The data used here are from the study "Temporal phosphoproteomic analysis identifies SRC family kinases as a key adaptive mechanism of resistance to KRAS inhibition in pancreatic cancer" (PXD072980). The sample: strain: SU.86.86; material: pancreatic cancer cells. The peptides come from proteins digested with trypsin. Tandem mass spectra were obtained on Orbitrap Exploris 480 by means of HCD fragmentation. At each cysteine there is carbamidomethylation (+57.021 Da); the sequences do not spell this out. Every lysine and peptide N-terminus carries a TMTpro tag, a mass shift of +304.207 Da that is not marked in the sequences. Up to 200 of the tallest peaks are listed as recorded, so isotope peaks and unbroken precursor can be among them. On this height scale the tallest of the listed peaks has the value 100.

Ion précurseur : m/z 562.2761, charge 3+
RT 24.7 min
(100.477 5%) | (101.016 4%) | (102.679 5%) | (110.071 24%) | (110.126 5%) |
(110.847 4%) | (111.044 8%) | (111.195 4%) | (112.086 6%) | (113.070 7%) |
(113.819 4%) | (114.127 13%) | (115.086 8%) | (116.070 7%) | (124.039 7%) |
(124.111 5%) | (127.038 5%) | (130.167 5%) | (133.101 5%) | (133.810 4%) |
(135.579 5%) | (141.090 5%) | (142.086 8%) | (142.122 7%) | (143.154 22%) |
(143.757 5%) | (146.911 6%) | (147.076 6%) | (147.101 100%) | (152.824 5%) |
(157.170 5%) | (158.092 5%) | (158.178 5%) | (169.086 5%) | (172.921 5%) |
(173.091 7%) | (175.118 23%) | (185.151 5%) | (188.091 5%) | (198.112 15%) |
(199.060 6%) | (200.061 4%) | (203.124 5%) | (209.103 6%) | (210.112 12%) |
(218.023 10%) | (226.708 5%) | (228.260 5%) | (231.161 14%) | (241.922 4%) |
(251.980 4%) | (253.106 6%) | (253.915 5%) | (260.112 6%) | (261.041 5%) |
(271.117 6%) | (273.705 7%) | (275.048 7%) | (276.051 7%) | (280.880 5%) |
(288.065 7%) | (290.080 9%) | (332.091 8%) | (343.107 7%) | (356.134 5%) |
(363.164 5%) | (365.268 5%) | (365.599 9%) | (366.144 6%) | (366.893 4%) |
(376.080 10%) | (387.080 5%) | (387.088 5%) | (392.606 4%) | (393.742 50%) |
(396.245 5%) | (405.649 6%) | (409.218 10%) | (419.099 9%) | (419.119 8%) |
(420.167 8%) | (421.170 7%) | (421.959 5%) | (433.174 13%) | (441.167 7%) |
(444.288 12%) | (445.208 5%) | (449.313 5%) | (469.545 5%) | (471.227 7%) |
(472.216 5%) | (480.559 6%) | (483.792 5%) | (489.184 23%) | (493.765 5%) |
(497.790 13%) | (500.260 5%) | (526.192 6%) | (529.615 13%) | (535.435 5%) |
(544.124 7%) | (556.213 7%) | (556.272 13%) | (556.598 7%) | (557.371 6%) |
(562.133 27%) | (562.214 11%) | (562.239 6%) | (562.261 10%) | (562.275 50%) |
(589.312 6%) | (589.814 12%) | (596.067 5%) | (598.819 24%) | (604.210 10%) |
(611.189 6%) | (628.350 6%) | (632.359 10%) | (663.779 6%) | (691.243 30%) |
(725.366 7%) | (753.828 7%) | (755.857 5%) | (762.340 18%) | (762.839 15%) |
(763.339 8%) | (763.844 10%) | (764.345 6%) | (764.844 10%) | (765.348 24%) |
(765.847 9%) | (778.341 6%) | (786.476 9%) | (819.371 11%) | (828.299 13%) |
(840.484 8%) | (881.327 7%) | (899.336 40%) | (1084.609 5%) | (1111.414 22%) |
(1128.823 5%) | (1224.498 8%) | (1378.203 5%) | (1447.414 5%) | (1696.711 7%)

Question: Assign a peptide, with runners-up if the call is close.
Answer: RLPDAHSDY[+79.9663]AR, 0.99

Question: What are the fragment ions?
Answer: 110.071: imm(H), 112.086: imm(R-NH3), 158.092: y1-NH3, 175.118: y1, 231.161: b1++, 393.742: b4++, 405.649: y6-H2O++, 441.167: y7-H2O++, 489.184: y3, 497.790: b6++, 529.615: precursor-H3PO4+++, 556.213: y9++, 556.272: precursor-H2O+++, 556.598: precursor-NH3+++, 557.371: b2-NH3, 562.275: precursor+++, 589.814: b8-H2O++, 598.819: b8++, 604.210: y4, 691.243: y5, 755.857: b10++, 786.476: b4, 828.299: y6, 840.484: b5-NH3, 881.327: y7-H2O, 899.336: y7, 1111.414: y9, 1224.498: y10

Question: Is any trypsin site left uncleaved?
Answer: 1, after R1.

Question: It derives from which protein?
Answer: RNA-binding protein 14 (RBM14, Q96PK6), residues 637 to 647.